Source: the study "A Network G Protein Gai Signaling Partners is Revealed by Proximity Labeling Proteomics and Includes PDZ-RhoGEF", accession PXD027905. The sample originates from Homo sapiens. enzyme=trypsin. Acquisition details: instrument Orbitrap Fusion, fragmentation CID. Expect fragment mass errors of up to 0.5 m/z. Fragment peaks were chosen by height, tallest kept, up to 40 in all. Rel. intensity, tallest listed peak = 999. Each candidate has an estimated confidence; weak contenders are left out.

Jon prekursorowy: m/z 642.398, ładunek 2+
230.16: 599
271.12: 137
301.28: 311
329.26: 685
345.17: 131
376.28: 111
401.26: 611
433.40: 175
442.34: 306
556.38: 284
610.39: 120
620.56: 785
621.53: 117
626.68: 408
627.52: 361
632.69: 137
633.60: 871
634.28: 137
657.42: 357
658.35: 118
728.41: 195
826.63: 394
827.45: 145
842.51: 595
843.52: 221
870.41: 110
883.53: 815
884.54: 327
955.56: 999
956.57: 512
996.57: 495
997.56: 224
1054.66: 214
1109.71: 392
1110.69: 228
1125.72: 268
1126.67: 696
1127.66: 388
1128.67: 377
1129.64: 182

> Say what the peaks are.
271.12 y2-NH3
301.28 a1
329.26 b1
401.26 y3
442.34 b2
556.38 b3
610.39 y5-NH3
633.60 p-H2O 2+
657.42 b4
658.35 b4 iso1
728.41 y6
842.51 y7
843.52 y7 iso1
883.53 b6
884.54 b6 iso1
955.56 y8
956.57 y8 iso1
996.57 b7
997.56 b7 iso1
1109.71 b8
1110.69 b8 iso1

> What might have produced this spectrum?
{"(tmt)-VINTPEILR": "99%"}

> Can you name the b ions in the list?
b1, b2, b3, b4, b6, b7 and b8.

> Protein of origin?
Disintegrin and metalloproteinase domain-containing protein 19 (ADAM19, Q9H013), residues 776 to 784.